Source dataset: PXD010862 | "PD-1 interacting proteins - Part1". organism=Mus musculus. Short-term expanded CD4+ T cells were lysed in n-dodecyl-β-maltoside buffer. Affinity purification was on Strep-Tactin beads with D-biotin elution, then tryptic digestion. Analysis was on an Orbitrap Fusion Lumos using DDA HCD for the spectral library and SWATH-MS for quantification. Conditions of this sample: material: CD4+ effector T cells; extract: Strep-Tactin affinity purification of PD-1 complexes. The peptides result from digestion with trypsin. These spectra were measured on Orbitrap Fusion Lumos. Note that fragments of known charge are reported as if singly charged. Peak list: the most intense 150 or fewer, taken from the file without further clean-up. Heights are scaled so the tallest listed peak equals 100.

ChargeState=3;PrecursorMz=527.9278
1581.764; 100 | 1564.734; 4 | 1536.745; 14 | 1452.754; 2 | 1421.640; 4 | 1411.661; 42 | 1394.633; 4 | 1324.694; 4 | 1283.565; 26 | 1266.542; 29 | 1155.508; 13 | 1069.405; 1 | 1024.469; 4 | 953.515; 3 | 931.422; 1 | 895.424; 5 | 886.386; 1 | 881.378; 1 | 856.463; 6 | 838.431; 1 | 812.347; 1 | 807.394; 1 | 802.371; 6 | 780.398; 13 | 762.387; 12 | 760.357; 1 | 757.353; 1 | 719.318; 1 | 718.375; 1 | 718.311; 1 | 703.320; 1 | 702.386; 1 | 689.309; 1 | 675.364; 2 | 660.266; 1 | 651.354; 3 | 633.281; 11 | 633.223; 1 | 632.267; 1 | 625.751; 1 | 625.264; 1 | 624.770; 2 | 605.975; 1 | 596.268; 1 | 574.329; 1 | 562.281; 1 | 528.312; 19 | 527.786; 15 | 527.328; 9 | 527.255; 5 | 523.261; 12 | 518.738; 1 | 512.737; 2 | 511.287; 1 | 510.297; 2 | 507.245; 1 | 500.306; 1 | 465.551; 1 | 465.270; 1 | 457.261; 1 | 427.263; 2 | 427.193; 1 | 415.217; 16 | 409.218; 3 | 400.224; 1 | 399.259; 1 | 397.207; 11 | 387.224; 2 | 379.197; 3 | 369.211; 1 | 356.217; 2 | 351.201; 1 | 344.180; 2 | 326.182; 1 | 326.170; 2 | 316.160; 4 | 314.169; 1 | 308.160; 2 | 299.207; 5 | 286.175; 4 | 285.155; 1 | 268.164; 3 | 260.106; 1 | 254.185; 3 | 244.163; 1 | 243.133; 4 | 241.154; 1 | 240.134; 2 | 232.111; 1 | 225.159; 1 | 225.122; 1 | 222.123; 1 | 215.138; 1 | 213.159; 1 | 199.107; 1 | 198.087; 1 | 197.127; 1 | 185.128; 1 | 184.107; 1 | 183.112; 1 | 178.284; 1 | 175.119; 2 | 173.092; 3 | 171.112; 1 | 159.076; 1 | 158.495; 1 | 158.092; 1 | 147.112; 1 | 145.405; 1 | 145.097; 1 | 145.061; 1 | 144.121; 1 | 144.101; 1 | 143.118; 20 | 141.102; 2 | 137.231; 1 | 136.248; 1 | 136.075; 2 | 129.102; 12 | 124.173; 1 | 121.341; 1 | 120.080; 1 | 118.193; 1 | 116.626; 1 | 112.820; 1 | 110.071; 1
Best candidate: (cam)-LKQMEDEKNSFR
Probability: 65%
Alternatives: LK(cam)QMEDEKNSFR 25%
The fragments leave the site open.
Marked peaks (top candidate):
  120.08 Imm-F
  141.10 b2-H2O 2+
  143.12 a1
  144.12 a1 isotope
  158.09 y1-NH3
  171.11 b1
  175.12 y1
  232.11 int. QM-CO
  260.11 int. QM
  299.21 b2
  326.18 y5 2+
  344.18 b5 2+
  409.22 y3
  427.26 b3
  512.74 y8 2+
  523.26 y4
  633.28 y10-H2O 2+
  651.35 y5
  762.39 y6-H2O
  780.40 y6
  802.37 b6
  895.42 y7
  931.42 b7
  1024.47 y8
  1155.51 y9
  1266.54 y10-NH3
  1283.57 y10
  1394.63 y11-NH3
  1411.66 y11
  1581.76 p